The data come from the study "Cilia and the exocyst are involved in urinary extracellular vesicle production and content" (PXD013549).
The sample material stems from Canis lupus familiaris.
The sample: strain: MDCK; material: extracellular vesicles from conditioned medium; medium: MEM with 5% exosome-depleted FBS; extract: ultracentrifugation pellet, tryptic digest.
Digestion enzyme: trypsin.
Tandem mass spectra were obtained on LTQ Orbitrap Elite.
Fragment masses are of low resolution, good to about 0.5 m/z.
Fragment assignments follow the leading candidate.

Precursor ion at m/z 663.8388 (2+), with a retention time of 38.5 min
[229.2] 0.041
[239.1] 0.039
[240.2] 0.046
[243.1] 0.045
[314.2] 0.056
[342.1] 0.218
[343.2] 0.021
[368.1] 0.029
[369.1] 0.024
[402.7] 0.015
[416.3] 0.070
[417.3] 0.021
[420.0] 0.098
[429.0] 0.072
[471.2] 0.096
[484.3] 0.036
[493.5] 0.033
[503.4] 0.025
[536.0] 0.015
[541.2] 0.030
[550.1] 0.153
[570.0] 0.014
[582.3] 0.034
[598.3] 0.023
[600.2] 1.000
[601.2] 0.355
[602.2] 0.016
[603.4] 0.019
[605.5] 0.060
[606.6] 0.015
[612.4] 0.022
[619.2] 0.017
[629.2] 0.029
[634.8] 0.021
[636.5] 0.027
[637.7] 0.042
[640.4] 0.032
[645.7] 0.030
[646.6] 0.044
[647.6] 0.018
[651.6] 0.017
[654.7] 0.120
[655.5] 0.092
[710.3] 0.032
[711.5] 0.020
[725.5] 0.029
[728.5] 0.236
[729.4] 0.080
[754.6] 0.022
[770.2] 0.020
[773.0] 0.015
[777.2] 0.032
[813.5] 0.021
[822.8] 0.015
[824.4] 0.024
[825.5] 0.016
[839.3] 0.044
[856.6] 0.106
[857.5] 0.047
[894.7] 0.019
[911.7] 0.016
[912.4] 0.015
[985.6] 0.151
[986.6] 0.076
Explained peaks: y4 at 416.3, y5 +S at 503.4, y6 +P at 600.2, y7 +K at 728.5, y8 +Q at 856.6, y9 +E at 985.6, y10 2+ +I at 550.1, b2 +[Acetyl]-GE at 229.2, b3 +I at 342.1, b4 +E at 471.2, b7 +QKP at 824.4, y8-H2O 2+ at 420.0, a3 at 314.2, precursor-H2O 2+ at 654.7, y4 isotope at 417.3, y6 isotope at 601.2, y7 isotope at 729.4, b7 isotope at 825.5, y8 isotope at 857.5, y9 isotope at 986.6
Match: [Acetyl]-GEIEQKPSPGSR - 99%
Modifications: acetylation on the N-terminus
Calculated mass: 1325.6575 Da
Matched intensity: 70%
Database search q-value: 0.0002
Measured neutral mass: 1325.663 Da
Order not fixed by the main ion series: G1-E2, P9-R12